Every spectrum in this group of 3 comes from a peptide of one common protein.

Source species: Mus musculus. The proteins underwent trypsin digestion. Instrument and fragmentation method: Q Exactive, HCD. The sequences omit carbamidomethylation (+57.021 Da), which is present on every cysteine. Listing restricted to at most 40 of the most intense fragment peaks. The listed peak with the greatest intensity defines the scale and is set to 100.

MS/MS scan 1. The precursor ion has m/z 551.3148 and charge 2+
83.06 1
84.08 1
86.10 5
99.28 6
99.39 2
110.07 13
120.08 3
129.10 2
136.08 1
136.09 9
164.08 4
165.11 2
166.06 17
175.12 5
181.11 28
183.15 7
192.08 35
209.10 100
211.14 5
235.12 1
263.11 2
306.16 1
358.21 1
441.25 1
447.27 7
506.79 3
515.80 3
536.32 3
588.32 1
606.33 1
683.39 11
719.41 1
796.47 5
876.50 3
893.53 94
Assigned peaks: 175.12 [y1 +R], 536.32 [y4 +TFL], 683.39 [y5 +F], 796.47 [y6 +L], 893.53 [y7 +P], 447.27 [y7++], 515.80 [y8++ +H], 209.10 [b2 +AH], 306.16 [b3 +P], 876.50 [y7-NH3], 506.79 [y8-H2O++], 181.11 [a2], 183.15 [internal PL-CO], 211.14 [internal PL], 235.12 [internal HP], 358.21 [internal PLF], 606.33 [internal PLFTF], 719.41 [internal PLFTFL], 86.10 [imm L/I], 110.07 [imm H], 120.08 [imm F]
Putative IDs:
* AHPLFTFLR | firm, 99%

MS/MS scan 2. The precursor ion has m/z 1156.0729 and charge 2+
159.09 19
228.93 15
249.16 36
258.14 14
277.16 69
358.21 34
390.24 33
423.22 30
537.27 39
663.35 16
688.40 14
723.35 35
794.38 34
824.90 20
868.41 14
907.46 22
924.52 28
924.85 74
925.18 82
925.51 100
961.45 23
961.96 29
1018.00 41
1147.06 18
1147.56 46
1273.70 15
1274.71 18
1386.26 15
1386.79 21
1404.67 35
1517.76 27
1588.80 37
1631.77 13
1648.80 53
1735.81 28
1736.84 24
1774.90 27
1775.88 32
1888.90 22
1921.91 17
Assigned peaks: 423.22 [y3 +FEK], 537.27 [y4 +N], 723.35 [y5 +W], 794.38 [y6 +A], 907.46 [y7 +I], 1648.80 [y13], 824.90 [y13++], 1735.81 [y14 +S], 868.41 [y14++], 1921.91 [y15 +W], 961.45 [y15++], 1018.00 [y16++ +I], 277.16 [b2 +YI], 390.24 [b3 +I], 663.35 [b5 +WS], 1404.67 [b11], 1517.76 [b12 +I], 1588.80 [b13 +A], 1774.90 [b14 +W], 1888.90 [b15 +N], 258.14 [y2-H2O], 1631.77 [y13-NH3], 249.16 [a2], 1147.06 [precursor-H2O++], 1147.56 [precursor-NH3++], 159.09 [imm W], 961.96 [y15++ iso1]
Putative IDs:
* YIIWSPVCRNDIAWNFEK | firm, 99%

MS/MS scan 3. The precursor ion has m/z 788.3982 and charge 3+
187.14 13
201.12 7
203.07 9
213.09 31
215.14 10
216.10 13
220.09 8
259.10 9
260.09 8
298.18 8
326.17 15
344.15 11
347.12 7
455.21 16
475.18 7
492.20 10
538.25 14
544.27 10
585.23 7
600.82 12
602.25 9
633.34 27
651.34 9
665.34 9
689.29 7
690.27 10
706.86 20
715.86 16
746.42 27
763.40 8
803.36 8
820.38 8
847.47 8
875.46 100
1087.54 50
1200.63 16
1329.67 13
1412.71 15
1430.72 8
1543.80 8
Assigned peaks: 220.09 [y2 +NS], 492.20 [y5 +QSG], 820.38 [y8 +LSQ], 633.34 [b5], 746.42 [b6 +I], 875.46 [b7 +E], 1087.54 [b9 +PD], 544.27 [b9++], 1200.63 [b10 +I], 600.82 [b10++], 1329.67 [b11 +E], 665.34 [b11++], 1430.72 [b12 +T], 715.86 [b12++], 1543.80 [b13 +L], 203.07 [y2-NH3], 259.10 [y3-H2O], 260.09 [y3-NH3], 347.12 [y4-NH3], 475.18 [y5-NH3], 602.25 [y6-H2O], 689.29 [y7-H2O], 690.27 [y7-NH3], 803.36 [y8-NH3], 1412.71 [b12-H2O], 706.86 [b12-H2O++], 763.40 [b13-H2O++], 847.47 [a7], 187.14 [internal TI-CO], 201.12 [internal LS], 213.09 [internal PD], 215.14 [internal TI], 216.10 [internal SQ], 326.17 [internal PDI], 455.21 [internal DIEP]
Putative IDs:
* FRTIDIEPDIETLLSQQSGNS | firm, 99%

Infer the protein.
Glutathione peroxidase 1 (Gpx1, P11352).

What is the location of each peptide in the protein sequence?
AHPLFTFLR (120-128), YIIWSPVCRNDIAWNFEK (147-164), FRTIDIEPDIETLLSQQSGNS (181-201).

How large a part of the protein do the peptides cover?
Covered residues: 48/201 (24%).